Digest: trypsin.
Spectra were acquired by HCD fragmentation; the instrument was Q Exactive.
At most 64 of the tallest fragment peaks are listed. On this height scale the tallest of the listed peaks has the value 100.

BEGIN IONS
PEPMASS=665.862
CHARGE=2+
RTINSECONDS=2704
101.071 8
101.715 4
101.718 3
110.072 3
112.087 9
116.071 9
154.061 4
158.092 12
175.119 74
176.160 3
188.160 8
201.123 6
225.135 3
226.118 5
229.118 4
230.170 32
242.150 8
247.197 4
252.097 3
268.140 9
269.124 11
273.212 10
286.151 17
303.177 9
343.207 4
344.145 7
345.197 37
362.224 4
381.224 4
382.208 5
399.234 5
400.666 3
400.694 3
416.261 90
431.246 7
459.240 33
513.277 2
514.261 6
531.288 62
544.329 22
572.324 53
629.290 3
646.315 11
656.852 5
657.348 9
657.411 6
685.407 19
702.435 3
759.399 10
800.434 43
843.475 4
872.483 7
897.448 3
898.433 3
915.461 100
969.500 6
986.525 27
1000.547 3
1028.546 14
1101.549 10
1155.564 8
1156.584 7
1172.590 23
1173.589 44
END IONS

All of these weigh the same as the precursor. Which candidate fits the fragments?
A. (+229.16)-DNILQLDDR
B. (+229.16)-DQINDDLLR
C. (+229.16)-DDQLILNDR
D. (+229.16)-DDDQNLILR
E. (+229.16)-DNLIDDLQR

(+229.16)-DNLIDDLQR (E). Matches among the b and y ions: 10 for A, 4 for B, 4 for C, 4 for D and 15 for E.

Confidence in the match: 99%
Peak labels: y1 175.119 | y2 303.177 | y3 416.261 | y4 531.288 | y5 646.315 | y6 759.399 | y7 872.483 | y8 986.525 | b1 345.197 | b2 459.240 | b3 572.324 | b4 685.407 | b5 800.434 | b6 915.461 | b7 1028.546 | y1-NH3 158.092 | y2-NH3 286.151 | y3-NH3 399.234 | y4-H2O 513.277 | y4-NH3 514.261 | y5-NH3 629.290 | y8-NH3 969.500 | b6-H2O 897.448 | b6-NH3 898.433 | a2 431.246 | a3 544.329 | a4 657.411 | a7 1000.547 | parent-H2O++ 656.852 | parent-NH3++ 657.348 | int(ID-CO) 201.123 | int(ID) 229.118 | int(LQ) 242.150 | int(IDD) 344.145 | imm. Q 101.071 | imm. R-NH3 112.087 | whole tag 230.170